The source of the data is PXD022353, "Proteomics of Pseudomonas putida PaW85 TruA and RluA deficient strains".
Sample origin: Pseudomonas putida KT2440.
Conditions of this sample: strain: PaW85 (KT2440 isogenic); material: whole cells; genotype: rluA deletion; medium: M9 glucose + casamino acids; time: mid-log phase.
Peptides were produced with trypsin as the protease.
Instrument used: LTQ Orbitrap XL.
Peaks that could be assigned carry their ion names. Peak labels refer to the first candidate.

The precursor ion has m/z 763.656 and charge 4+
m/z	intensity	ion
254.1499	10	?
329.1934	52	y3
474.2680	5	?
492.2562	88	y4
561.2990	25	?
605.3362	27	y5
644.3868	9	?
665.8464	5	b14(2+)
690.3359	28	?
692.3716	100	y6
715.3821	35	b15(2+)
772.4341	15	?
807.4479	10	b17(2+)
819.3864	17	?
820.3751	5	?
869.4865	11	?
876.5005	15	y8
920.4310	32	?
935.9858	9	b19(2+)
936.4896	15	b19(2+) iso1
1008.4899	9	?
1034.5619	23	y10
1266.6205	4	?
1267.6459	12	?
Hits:
1. VGSGGVMLPNHAPLVIAEQFGTLASLYPGR, low
2. VGAGGVM(+15.99)LPNHAPLVIAEQFGTLASLYPGR, low
Different peptides fit this precursor.
Measured neutral mass: 3050.595 Da